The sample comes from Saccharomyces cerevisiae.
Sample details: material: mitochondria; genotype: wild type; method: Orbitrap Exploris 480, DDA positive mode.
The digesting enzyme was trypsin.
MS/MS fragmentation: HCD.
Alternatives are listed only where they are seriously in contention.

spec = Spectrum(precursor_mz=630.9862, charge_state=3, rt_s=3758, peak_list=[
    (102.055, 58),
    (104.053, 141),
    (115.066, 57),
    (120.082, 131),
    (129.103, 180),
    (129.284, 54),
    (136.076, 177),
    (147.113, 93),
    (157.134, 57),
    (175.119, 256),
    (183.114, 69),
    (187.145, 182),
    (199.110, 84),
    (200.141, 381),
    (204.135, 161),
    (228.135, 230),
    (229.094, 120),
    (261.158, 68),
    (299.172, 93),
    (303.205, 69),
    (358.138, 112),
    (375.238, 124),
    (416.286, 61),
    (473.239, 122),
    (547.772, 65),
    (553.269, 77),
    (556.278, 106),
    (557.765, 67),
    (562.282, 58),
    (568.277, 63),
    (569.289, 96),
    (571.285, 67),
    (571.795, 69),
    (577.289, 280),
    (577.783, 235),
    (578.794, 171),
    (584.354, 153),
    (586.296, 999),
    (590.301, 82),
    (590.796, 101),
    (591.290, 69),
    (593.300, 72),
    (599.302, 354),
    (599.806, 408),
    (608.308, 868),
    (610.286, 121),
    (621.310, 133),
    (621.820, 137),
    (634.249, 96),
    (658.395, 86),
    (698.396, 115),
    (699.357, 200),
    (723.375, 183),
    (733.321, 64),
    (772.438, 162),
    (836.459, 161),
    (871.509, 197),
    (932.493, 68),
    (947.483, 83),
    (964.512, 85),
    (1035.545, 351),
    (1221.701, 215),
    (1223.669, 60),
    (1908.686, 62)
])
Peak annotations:
102.055: immonium E
104.053: immonium M
120.082: immonium F
129.103: y1-H2O
147.113: y1
204.135: y2
229.094: b2
303.205: y3
358.138: b3
416.286: y4
634.249: b5
658.395: y6
733.321: b6
772.438: y7
871.509: y8
Ranked matches:
* NNEFEVMGVVNNQLVGK, probability 0.90
PTMs: none
Precursor mass error: +3.3 ppm
Cleavages seen: 11 of 16
Precursor neutral mass: 1889.937 Da
Stretches of unproven order: F4-E5, M7-V9, N12-Q13
Looks chimeric with: NLAQLLGYENK, 2+, precursor 631.84. Ions: b2 228.135, y2 261.158, b3 299.172, y4 553.269, y5 610.286, y6 723.375, y7 836.459, y8 964.512